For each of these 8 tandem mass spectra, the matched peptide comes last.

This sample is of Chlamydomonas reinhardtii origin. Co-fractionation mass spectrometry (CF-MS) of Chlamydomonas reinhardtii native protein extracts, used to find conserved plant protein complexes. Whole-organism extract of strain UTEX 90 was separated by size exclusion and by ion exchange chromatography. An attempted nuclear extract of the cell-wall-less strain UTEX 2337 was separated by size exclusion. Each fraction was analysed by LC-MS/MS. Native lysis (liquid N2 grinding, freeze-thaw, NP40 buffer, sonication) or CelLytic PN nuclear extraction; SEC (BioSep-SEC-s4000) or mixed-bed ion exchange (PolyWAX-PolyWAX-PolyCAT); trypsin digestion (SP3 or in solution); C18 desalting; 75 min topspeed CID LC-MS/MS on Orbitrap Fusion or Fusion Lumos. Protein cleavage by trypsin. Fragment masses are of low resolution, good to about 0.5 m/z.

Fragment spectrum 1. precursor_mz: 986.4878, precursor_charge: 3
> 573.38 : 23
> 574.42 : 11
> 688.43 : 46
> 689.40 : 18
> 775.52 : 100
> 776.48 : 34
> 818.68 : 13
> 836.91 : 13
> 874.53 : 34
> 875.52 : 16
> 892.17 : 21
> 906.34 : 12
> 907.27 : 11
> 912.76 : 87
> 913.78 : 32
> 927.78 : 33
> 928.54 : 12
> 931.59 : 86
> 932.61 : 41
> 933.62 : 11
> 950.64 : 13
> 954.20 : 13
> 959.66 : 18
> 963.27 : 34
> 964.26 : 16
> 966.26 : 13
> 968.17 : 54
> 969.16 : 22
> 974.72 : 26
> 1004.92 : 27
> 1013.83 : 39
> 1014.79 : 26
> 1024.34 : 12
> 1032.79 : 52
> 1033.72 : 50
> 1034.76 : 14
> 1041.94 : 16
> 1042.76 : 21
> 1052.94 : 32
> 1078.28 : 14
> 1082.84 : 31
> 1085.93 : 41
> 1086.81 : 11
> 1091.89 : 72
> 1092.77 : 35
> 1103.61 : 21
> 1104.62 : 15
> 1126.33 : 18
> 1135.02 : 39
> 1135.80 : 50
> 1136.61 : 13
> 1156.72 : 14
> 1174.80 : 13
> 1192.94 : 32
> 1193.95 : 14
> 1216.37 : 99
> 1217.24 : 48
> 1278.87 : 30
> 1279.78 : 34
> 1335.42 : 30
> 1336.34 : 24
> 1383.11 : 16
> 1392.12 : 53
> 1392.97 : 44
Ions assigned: 573.38 is y5, 688.43 is y6, 775.52 is y7, 874.53 is y8, 931.59 is y9, 1103.61 is y11, 1174.80 is y12, 818.68 is b14(2+), 892.17 is b15(2+), 927.78 is b16(2+), 963.27 is b17(2+), 1013.83 is b18(2+), 1041.94 is b19(2+), 1091.89 is b20(2+), 1135.02 is b21(2+), 1192.94 is b22(2+), 1278.87 is b24(2+), 1335.42 is b25(2+), 1392.12 is b26(2+), 1156.72 is y12-H2O, 954.20 is b17-H2O(2+), 1126.33 is b21-H2O(2+), 574.42 is y5 isotope, 689.40 is y6 isotope, 776.48 is y7 isotope, 875.52 is y8 isotope, 932.61 is y9 isotope, 1104.62 is y11 isotope
Suggested sequence: ILLMDDLC[Carbamidomethyl]KGDDVFFAATGVSDGDLLR via the M+1 peak (confidence 0.99)
Modified residues: carbamidomethylation on C8
Monoisotopic mass: 2955.4358 Da
Residues the ladder does not order: I1-F14, G23-D24

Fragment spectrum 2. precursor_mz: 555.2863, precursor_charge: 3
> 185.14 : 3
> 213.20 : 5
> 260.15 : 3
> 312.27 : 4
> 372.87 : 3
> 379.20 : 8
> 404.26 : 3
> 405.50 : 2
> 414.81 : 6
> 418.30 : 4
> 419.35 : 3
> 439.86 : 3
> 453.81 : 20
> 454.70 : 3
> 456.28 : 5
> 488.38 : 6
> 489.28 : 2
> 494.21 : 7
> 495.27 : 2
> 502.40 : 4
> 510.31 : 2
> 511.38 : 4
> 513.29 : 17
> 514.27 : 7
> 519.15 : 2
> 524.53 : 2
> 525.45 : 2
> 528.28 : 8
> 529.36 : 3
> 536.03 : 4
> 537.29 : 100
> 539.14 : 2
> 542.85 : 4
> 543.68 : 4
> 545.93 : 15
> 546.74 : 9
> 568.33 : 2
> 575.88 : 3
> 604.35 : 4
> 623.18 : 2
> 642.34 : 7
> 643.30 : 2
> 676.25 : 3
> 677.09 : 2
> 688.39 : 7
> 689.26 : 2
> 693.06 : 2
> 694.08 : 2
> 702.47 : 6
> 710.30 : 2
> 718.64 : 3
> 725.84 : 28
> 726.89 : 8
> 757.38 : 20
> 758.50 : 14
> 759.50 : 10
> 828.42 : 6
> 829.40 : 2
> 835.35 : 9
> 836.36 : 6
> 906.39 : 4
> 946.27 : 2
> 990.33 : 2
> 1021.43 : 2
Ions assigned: 260.15 is y2, 456.28 is y4, 513.29 is y5, 642.34 is y6, 757.38 is y7, 379.20 is y7(2+), 828.42 is y8, 414.81 is y8(2+), 488.38 is y9(2+), 568.33 is y10(2+), 676.25 is y12(2+), 725.84 is y13(2+), 213.20 is b2, 312.27 is b3, 528.28 is b5, 688.39 is b6, 835.35 is b7, 906.39 is b8, 453.81 is b8(2+), 1021.43 is b9, 510.31 is b5-H2O, 185.14 is a2, 514.27 is y5 isotope, 529.36 is b5 isotope, 643.30 is y6 isotope, 689.26 is b6 isotope, 829.40 is y8 isotope, 836.36 is b7 isotope
Suggested sequence: LVVSEC[Carbamidomethyl]FADEGPVLK via the M+1 peak (confidence 0.99)
Modified residues: carbamidomethylation on C6
Monoisotopic mass: 1661.8335 Da
Source protein: Large ribosomal subunit protein uL22c (ERY2, Q84U21)
Residues the ladder does not order: L1-V2, S4-E5, P12-V13, L14-K15

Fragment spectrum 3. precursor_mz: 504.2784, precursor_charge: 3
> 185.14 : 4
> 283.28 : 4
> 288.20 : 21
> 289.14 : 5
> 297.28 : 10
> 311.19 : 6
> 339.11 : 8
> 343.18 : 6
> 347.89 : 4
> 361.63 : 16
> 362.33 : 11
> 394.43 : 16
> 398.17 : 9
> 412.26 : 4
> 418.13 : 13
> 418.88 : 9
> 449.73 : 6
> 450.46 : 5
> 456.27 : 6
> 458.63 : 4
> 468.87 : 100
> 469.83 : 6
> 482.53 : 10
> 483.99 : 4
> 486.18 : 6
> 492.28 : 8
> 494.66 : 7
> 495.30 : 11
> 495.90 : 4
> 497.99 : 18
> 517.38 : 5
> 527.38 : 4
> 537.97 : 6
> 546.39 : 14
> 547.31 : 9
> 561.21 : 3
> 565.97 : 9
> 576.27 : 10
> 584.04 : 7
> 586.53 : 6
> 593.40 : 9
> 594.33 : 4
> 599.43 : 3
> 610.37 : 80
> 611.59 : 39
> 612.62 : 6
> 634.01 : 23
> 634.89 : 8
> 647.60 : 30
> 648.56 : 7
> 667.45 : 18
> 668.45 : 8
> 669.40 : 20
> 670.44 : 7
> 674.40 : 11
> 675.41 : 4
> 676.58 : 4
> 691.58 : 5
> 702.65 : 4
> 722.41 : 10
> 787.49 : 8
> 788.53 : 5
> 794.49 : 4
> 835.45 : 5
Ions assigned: 288.20 is y2, 546.39 is y4, 674.40 is y5, 787.49 is y6, 394.43 is y6(2+), 527.38 is y8(2+), 584.04 is y9(2+), 343.18 is b3, 456.27 is b4, 593.40 is b5, 297.28 is b5(2+), 722.41 is b6, 361.63 is b6(2+), 835.45 is b7, 418.13 is b7(2+), 482.53 is b8(2+), 576.27 is b5-NH3, 497.99 is parent-H2O(3+), 594.33 is b5 isotope, 675.41 is y5 isotope, 788.53 is y6 isotope
Suggested sequence: RGEIHELKEELR via the M+2 peak (confidence 0.99)
Modified residues: none
Monoisotopic mass: 1507.8107 Da
Source protein: Beta-adaptin appendage C-terminal subdomain domain-containing protein (CHLRE_11g478156v5, A0A2K3D8H2)
Residues the ladder does not order: R1-E3, L11-R12

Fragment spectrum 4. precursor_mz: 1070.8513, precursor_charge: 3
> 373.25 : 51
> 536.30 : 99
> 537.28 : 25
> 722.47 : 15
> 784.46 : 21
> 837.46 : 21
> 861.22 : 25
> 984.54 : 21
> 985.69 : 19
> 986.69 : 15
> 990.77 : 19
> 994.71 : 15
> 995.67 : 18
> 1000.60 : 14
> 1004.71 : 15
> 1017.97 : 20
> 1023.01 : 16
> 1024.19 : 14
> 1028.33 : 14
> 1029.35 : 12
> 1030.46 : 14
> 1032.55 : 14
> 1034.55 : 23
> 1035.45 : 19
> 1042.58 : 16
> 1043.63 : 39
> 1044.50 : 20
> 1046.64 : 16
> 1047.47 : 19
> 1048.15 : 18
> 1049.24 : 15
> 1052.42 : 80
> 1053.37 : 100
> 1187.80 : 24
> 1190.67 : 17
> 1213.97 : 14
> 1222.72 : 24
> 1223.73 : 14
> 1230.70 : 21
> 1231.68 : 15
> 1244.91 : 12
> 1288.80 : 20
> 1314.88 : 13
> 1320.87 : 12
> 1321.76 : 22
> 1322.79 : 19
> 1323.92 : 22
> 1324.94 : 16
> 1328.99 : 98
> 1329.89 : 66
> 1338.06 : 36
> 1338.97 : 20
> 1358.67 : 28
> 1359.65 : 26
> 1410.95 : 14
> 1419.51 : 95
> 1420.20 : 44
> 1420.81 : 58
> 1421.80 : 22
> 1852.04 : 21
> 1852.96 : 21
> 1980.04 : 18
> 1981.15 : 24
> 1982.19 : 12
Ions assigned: 373.25 is y3, 536.30 is y4, 722.47 is y6, 837.46 is y7, 984.54 is y8, 1230.70 is y10, 1358.67 is y12, 1213.97 is y22(2+), 1323.92 is y24(2+), 784.46 is b7, 1222.72 is b11, 1321.76 is b12, 1420.81 is b13, 1852.04 is b17, 1980.04 is b19, 990.77 is b19(2+), 1048.15 is b20(2+), 1244.91 is b23(2+), 1338.06 is b25(2+), 1419.51 is b26(2+), 1314.88 is y24-H2O(2+), 861.22 is b16-H2O(2+), 1328.99 is b25-H2O(2+), 994.71 is y18(2+) or b9, 537.28 is y4 isotope, 1223.73 is b11 isotope, 1231.68 is y10 isotope, 1322.79 is b12 isotope, 1359.65 is y12 isotope, 1421.80 is b13 isotope, 1852.96 is b17 isotope, 1981.15 is b19 isotope
Suggested sequence: YVMGIGYPLDIVVC[Carbamidomethyl]SALGADMFDSVYPTR via the M+1 peak (confidence 0.90)
Modified residues: carbamidomethylation on C14
Monoisotopic mass: 3208.5283 Da
Source protein: Queuine tRNA-ribosyltransferase catalytic subunit 1 (CHLRE_12g558400v5, A0A2K3D5N3)
Residues the ladder does not order: Y1-I5, G6-Y7, P8-I11, C14-L17, G18-A19, S24-V25, P27-R29

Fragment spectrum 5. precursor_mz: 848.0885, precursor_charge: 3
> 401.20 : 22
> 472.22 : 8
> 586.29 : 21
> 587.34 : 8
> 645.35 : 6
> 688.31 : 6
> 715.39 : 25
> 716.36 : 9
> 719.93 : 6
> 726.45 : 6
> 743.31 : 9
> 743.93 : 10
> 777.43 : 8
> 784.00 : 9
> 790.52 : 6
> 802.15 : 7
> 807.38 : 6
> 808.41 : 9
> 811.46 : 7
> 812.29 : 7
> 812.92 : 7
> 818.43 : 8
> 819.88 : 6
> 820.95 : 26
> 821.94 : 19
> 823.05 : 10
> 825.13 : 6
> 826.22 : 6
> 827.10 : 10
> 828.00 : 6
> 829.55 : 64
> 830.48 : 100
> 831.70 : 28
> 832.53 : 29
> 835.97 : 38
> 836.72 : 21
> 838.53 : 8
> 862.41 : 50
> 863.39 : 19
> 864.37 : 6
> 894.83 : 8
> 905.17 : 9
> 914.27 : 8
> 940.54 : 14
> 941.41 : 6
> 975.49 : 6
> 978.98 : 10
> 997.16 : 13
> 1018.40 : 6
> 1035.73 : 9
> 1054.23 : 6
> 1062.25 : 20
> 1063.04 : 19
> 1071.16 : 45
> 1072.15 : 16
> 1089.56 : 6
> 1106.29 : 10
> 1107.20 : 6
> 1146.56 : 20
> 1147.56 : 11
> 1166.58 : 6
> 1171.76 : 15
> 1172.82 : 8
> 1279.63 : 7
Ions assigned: 401.20 is y3, 472.22 is y4, 586.29 is y5, 715.39 is y6, 862.41 is y7, 975.49 is y8, 1089.56 is y9, 1146.56 is y10, 997.16 is y17(2+), 1106.29 is y19(2+), 1171.76 is y20(2+), 784.00 is b14(2+), 1035.73 is b18(2+), 1071.16 is b19(2+), 645.35 is b6-NH3, 807.38 is b7-H2O, 808.41 is b7-NH3, 1166.58 is b10-NH3, 1279.63 is b11-NH3, 905.17 is b16-H2O(2+), 940.54 is y16(2+) or b8, 1062.25 is b19-H2O(2+) or y18-NH3(2+), 587.34 is y5 isotope, 716.36 is y6 isotope, 863.39 is y7 isotope, 1147.56 is y10 isotope
Suggested sequence: QAMAFLYDKDLVGNLFENAPER via the M+1 peak (confidence 0.98)
Modified residues: none
Monoisotopic mass: 2540.2370 Da
Source protein: Large ribosomal subunit protein bL17c (CHLRE_02g108850v5, A8I3M4)
Residues the ladder does not order: Q1-A2, A4-F5, L6-V12, P20-R22

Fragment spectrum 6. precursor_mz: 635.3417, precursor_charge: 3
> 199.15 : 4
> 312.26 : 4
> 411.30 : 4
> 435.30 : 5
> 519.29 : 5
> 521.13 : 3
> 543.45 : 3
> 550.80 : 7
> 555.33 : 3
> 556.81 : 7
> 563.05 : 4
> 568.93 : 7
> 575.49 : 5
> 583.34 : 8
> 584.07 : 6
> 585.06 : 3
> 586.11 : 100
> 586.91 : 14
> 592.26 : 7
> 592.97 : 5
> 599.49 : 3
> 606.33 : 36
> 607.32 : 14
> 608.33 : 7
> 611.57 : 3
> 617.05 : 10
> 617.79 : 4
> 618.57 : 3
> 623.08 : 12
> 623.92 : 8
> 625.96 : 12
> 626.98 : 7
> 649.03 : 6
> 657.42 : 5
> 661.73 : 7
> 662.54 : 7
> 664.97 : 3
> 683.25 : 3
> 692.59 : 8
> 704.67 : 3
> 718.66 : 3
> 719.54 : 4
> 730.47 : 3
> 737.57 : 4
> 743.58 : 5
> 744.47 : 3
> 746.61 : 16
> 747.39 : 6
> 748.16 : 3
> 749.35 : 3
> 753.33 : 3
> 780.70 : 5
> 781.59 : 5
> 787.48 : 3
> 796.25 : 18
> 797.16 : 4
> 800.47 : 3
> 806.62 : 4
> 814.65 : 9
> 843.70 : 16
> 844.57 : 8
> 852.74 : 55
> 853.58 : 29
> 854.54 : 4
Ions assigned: 519.29 is y5, 606.33 is y6, 719.54 is y7, 746.61 is y14(2+), 796.25 is y15(2+), 852.74 is y16(2+), 199.15 is b2, 312.26 is b3, 411.30 is b4, 814.65 is b16(2+), 843.70 is y16-H2O(2+)
Suggested sequence: VVLVYDHVGNSISSSAVR via the M+2 peak (confidence 0.99)
Modified residues: none
Monoisotopic mass: 1901.0007 Da
Residues the ladder does not order: Y5-S11, S14-A16, V17-R18

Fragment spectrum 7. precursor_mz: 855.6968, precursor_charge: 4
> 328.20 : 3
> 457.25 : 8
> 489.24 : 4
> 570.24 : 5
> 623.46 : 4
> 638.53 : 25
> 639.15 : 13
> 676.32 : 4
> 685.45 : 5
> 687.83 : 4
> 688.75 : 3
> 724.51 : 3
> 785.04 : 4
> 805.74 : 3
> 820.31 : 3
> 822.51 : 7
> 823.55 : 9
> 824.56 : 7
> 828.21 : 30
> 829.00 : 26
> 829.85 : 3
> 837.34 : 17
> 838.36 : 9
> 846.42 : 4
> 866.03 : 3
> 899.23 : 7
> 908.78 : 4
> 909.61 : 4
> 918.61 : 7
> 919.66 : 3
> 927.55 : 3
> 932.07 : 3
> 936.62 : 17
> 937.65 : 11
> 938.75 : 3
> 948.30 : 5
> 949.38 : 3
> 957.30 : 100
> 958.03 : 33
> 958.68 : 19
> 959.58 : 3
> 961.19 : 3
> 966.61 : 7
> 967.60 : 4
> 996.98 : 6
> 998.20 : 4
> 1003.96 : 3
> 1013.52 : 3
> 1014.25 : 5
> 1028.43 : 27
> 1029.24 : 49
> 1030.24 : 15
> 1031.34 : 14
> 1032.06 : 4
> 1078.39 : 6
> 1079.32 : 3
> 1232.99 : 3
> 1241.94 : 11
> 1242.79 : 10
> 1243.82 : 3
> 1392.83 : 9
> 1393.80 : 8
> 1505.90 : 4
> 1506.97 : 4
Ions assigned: 685.45 is y6, 927.55 is y8, 785.04 is y14(2+), 957.30 is y17(2+), 638.53 is y17(3+), 1013.52 is y18(2+), 1078.39 is y19(2+), 1241.94 is y22(2+), 328.20 is b3, 724.51 is b7, 823.55 is b8, 936.62 is b9, 1392.83 is b13, 1505.90 is b14, 918.61 is b9-H2O, 828.21 is y22(3+) or y15(2+), 919.66 is b9-H2O isotope, 937.65 is b9 isotope, 1506.97 is b14 isotope
Suggested sequence: TPEPLSVVLPTEEIPC[Carbamidomethyl]SGTRPDDNKPTVQIK via the M+2 peak (confidence 0.98)
Modified residues: carbamidomethylation on C16
Monoisotopic mass: 3416.7497 Da
Source protein: Peptidase M11 gametolysin domain-containing protein (CHLRE_17g708450v5, A0A2K3CPF9)
Residues the ladder does not order: T1-E3, P4-V7, P10-E12, P15-S17, G18-D23, N24-K25, P26-K31

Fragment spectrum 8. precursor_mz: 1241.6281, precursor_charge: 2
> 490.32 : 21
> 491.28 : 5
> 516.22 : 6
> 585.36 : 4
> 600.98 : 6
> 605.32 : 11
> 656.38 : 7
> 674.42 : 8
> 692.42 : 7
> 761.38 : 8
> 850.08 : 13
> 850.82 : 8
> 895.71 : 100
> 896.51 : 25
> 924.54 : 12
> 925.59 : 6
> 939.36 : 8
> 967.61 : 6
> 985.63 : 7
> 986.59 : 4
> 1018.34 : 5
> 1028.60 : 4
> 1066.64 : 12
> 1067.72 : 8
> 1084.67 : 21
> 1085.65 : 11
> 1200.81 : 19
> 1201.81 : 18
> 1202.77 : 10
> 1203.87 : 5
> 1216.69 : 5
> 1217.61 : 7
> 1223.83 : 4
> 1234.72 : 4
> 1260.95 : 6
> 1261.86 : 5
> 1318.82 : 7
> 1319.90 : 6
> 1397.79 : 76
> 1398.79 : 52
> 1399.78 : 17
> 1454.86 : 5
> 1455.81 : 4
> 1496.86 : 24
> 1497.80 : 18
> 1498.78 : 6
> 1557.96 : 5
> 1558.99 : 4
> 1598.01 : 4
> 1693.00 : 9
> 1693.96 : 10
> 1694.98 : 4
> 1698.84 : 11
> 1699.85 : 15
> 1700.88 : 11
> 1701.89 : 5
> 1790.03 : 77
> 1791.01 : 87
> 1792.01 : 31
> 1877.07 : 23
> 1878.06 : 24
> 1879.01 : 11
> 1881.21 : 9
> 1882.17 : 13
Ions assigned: 490.32 is y4, 761.38 is y7, 924.54 is y8, 1234.72 is y11, 1397.79 is y12, 1496.86 is y13, 1693.00 is y15, 1790.03 is y16, 895.71 is y16(2+), 1018.34 is y19(2+), 692.42 is b7, 985.63 is b10, 1084.67 is b11, 1557.96 is b15, 1216.69 is y11-H2O, 1217.61 is y11-NH3, 674.42 is b7-H2O, 967.61 is b10-H2O, 1066.64 is b11-H2O, 605.32 is y5 or b6, 1877.07 is y17 or b18, 491.28 is y4 isotope, 925.59 is y8 isotope, 986.59 is b10 isotope, 1067.72 is b11-H2O isotope, 1085.65 is b11 isotope, 1398.79 is y12 isotope, 1497.80 is y13 isotope, 1558.99 is b15 isotope, 1693.96 is y15 isotope, 1791.01 is y16 isotope
Suggested sequence: VYLASASPPVVYPNVYGVDMPSR via the M+1 peak (confidence 0.99)
Modified residues: none
Monoisotopic mass: 2480.2410 Da
Source protein: amidophosphoribosyltransferase (CHLRE_05g234638v5, A0A2K3DSL4)
Residues the ladder does not order: V1-A4, S5-S7, P9-V10, P13-V15, G17-D19, M20-R23